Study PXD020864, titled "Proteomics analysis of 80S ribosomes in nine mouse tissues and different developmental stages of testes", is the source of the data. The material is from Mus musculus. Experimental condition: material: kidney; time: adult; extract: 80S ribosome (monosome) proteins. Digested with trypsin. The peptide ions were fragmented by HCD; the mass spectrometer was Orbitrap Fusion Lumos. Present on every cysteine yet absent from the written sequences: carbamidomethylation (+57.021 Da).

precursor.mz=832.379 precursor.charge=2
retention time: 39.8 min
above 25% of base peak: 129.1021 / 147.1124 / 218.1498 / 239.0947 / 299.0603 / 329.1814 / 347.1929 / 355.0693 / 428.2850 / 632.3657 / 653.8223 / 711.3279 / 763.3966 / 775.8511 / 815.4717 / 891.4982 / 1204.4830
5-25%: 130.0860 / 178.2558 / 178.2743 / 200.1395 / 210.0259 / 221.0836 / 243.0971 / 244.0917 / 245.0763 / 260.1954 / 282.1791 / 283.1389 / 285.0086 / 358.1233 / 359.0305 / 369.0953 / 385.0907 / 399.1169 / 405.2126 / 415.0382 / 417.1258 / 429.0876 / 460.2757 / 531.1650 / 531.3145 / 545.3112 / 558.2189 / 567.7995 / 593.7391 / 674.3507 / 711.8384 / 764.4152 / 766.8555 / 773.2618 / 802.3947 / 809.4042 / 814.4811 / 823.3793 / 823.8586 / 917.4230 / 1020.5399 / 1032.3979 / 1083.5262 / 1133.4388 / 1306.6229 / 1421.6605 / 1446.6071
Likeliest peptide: (carb)-AENGDNEKMTALEAK (high)
PTMs: carbamylation on the N-terminus; Monoisotopic mass: 1662.7519 Da; Share of listed intensity explained: 48%; Bonds covered: 12 of 14; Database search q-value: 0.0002; Measured neutral mass: 1662.743 Da
Fragment matches:
y2: 218.1498
y12^2+: 653.8223
y1-H2O: 129.1021
y7: 763.3966
y1: 147.1124
y8: 891.4982
y3-H2O: 329.1814
b11: 1204.4830
y6: 632.3657
y3: 347.1929
y5: 531.3145
y14-NH3^2+: 766.8555
y10^2+: 567.7995
y12: 1306.6229
y4: 460.2757
prec-H2O^2+: 823.3793
y9: 1020.5399
b7: 773.2618
b13: 1446.6071
b11-H2O^2+: 593.7391
b9: 1032.3979
y1-NH3: 130.0860
b10: 1133.4388
prec-NH3^2+: 823.8586
b10-H2O^2+: 558.2189
b2: 244.0917
y2-H2O: 200.1395